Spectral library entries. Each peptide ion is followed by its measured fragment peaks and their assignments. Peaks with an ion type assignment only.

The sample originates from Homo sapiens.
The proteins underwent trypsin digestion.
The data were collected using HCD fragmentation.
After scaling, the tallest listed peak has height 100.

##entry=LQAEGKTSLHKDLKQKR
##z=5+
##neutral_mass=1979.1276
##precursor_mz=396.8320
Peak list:
• mz: 336.730 | rel: 100 | label: y5^2
• mz: 431.276 | rel: 32 | label: y3
• mz: 513.644 | rel: 28 | label: y13^3
• mz: 526.821 | rel: 24 | label: y8^2
• mz: 458.292 | rel: 20 | label: y7^2
• mz: 385.735 | rel: 20 | label: y6-NH3^2
• mz: 677.401 | rel: 19 | label: y11^2
• mz: 175.120 | rel: 17 | label: y1
• mz: 110.072 | rel: 16 | label: immonium H
• mz: 787.480 | rel: 13 | label: y6
• mz: 242.150 | rel: 13 | label: b2
• mz: 351.549 | rel: 12 | label: y8^3
• mz: 626.880 | rel: 12 | label: y10^2
• mz: 451.939 | rel: 11 | label: y11^3
• mz: 580.672 | rel: 11 | label: y15^3+i
• mz: 556.657 | rel: 10 | label: y14^3
• mz: 303.215 | rel: 9 | label: y2
• mz: 393.427 | rel: 8 | label: p-NH3^5
• mz: 394.245 | rel: 8 | label: y6^2
• mz: 672.453 | rel: 7 | label: y5
• mz: 328.217 | rel: 6 | label: y5-NH3^2
• mz: 393.629 | rel: 6 | label: p-NH3^5+i
• mz: 280.188 | rel: 6 | label: y4^2
• mz: 494.637 | rel: 6 | label: y12^3
• mz: 418.252 | rel: 5 | label: y10^3
• mz: 580.334 | rel: 5 | label: y15^3
END
Match confidence: confident, 99%

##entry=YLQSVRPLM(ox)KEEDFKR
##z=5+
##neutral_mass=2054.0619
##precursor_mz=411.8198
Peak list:
• mz: 136.075 | rel: 100 | label: immonium Y
• mz: 225.644 | rel: 48 | label: y3^2
• mz: 249.159 | rel: 32 | label: a2
• mz: 120.081 | rel: 31 | label: immonium F
• mz: 175.119 | rel: 20 | label: y1
• mz: 551.294 | rel: 18 | label: y13^3+i
• mz: 550.958 | rel: 15 | label: y13^3
• mz: 303.213 | rel: 12 | label: y2
• mz: 694.350 | rel: 6 | label: y5
• mz: 101.071 | rel: 6 | label: immonium Q
• mz: 242.150 | rel: 5 | label: internal-LQ
• mz: 450.281 | rel: 5 | label: y3
• mz: 823.390 | rel: 5 | label: y6
• mz: 102.055 | rel: 4 | label: immonium E
• mz: 277.154 | rel: 4 | label: b2
• mz: 593.644 | rel: 4 | label: y14^3
• mz: 476.248 | rel: 4 | label: y7^2
• mz: 112.087 | rel: 4 | label: immonium R-NH3
• mz: 521.945 | rel: 3 | label: y12^3
• mz: 565.307 | rel: 3 | label: y4
• mz: 403.194 | rel: 2 | label: y6-H2O^2
END
Match confidence: confident, 99%